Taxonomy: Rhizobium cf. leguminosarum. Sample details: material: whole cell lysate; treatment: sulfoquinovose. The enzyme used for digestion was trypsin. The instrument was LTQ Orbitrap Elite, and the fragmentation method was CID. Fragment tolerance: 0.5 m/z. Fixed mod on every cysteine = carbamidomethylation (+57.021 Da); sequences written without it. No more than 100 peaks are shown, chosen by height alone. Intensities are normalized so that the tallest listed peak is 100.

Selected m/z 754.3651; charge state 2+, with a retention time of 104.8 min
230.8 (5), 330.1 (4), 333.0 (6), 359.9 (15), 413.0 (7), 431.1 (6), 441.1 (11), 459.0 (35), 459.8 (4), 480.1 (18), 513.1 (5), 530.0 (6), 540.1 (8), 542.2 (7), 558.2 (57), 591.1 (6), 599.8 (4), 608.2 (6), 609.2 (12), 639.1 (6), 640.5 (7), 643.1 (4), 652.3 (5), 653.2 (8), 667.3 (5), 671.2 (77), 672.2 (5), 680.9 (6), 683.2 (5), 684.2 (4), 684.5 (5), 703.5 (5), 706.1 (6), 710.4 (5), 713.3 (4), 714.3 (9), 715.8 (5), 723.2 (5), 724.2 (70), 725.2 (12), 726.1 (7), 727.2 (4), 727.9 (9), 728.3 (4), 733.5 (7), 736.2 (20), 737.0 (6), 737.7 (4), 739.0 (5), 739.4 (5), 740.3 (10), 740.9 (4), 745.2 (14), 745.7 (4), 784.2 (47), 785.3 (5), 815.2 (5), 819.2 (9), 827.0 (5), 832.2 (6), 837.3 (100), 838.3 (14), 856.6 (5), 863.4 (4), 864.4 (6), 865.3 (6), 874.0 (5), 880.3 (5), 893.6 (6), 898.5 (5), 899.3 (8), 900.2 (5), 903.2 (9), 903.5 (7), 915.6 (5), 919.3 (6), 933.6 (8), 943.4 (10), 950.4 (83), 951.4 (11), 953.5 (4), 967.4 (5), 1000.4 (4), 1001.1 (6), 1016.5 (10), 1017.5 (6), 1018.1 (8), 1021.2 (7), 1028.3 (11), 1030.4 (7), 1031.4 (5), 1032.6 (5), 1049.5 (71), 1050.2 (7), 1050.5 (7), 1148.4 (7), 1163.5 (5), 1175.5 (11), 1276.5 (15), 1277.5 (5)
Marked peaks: y3+ +TGR (333.0), y4+ +F (480.1), y5+ +E (609.2), y6+ +D (724.2), y7+ +I (837.3), y8+ +I (950.4), y9+ +V (1049.5), b3+ +N(deam)DE (359.9), b4+ +V (459.0), b5+ +V (558.2), b6+ +I (671.2), b7+ +I (784.2), b8+ +D (899.3), b9+ +E (1028.3), b10+ +F (1175.5), b11+ +T (1276.5), y6-H2O+ (706.1), y7-H2O+ (819.2), b4-H2O+ (441.1), b5-H2O+ (540.1), b6-H2O+ (653.2), a4+ (431.1), a5+ (530.0), prec-H2O++ (745.2), b6+ M+1 (672.2), y6+ M+1 (725.2), b7+ M+1 (785.3), y7+ M+1 (838.3), b8+ M+1 (900.2), y8+ M+1 (951.4)
Plausible peptides:
  N(deam)DEVVIIDEFTGR (very strong, 98%)
Mods: deamidation on N1 | Chemical formula: C65H102N16O25 | Mass error: -3.0 ppm | Explained intensity: 64% | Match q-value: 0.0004